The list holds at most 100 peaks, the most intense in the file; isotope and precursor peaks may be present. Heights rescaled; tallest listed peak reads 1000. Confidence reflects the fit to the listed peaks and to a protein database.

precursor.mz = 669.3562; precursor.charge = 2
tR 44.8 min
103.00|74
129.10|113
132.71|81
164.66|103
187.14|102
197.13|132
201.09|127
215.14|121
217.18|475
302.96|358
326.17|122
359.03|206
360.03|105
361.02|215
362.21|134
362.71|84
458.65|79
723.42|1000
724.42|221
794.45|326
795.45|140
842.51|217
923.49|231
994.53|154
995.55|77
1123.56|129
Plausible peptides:
1. LTEAEAPPSVAPR	0.90
Formula: C58H96N16O20 | Theoretical neutral mass: 1336.6987 Da | Mass error: -0.6 ppm | Share of listed intensity explained: 57% | Backbone bonds with an ion: 5 of 12 | Protein match: Protein Daple (CCDC88C, Q9P219) | Residues: 1757-1769 | Taxon: Homo sapiens | Measured neutral mass: 1336.698 Da | Order taken from the database: L1-T2, P7-R13
Annotation:
- 723.42: y7
- 794.45: y8
- 923.49: y9
- 724.42: y7 M+1
- 994.53: y10
- 795.45: y8 M+1
- 362.21: y7++
- 197.13: b2-H2O
- 1123.56: y11
- 201.09: internal EA
- 326.17: b3-H2O
- 215.14: b2
- 187.14: a2

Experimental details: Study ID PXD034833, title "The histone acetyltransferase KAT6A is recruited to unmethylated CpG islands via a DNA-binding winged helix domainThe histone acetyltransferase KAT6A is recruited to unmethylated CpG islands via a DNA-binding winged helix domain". The analysed material came from Homo sapiens. Proteolysis was carried out with trypsin. Fragmentation was carried out by HCD, with Q Exactive HF as the instrument.